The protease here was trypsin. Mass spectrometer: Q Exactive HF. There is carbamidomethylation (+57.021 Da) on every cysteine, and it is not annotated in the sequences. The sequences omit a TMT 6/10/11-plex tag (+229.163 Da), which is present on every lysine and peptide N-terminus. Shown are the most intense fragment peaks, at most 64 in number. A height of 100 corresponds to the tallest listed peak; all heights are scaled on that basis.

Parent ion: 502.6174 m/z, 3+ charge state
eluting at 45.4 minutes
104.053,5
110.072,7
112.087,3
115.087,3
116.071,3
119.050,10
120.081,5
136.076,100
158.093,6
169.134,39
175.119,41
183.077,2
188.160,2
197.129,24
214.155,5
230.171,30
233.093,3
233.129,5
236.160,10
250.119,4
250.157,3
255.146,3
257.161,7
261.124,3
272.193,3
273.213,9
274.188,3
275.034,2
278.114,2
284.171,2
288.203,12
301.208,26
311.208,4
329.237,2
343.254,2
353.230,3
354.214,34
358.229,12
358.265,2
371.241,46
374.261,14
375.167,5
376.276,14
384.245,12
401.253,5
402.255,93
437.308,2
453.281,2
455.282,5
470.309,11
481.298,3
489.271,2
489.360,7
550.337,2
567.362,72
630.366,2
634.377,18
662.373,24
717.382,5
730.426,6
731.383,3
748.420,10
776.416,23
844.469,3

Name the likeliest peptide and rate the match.
ATPYNYPVPVR
ID confidence: confident, 99%
Runners-up: none close

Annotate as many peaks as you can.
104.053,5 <?>
110.072,7 <?>
112.087,3 <imm R-NH3>
115.087,3 <?>
116.071,3 <?>
119.050,10 <?>
120.081,5 <?>
136.076,100 <imm Y>
158.093,6 <y1-NH3>
169.134,39 <internal PV-CO>
175.119,41 <y1>
183.077,2 <?>
188.160,2 <?>
197.129,24 <internal PV>
214.155,5 <?>
230.171,30 <tag ion>
233.093,3 <?>
233.129,5 <internal PY-CO>
236.160,10 <?>
250.119,4 <internal YN-CO>
250.157,3 <?>
255.146,3 <?>
257.161,7 <y2-NH3>
261.124,3 <internal PY>
272.193,3 <?>
273.213,9 <a1>
274.188,3 <y2>
275.034,2 <?>
278.114,2 <internal YN>
284.171,2 <?>
288.203,12 <?>
301.208,26 <b1>
311.208,4 <?>
329.237,2 <?>
343.254,2 <?>
353.230,3 <y3-H2O>
354.214,34 <y3-NH3>
358.229,12 <?>
358.265,2 <?>
371.241,46 <y3>
374.261,14 <a2>
375.167,5 <internal PYN>
376.276,14 <?>
384.245,12 <b2-H2O>
401.253,5 <?>
402.255,93 <b2>
437.308,2 <?>
453.281,2 <y4-NH3>
455.282,5 <?>
470.309,11 <y4>
481.298,3 <b3-H2O>
489.271,2 <?>
489.360,7 <?>
550.337,2 <y5-NH3>
567.362,72 <y5>
630.366,2 <?>
634.377,18 <a4>
662.373,24 <b4>
717.382,5 <?>
730.426,6 <y6>
731.383,3 <?>
748.420,10 <a5>
776.416,23 <b5>
844.469,3 <y7>

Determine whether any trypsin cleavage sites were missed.
Zero missed sites.

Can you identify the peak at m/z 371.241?
The signal at m/z 371.241 is annotated y3: the last 3 residues (PVR), charge 1+.

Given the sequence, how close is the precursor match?
From the calculated m/z, 502.6153, an error of +4.2 ppm follows.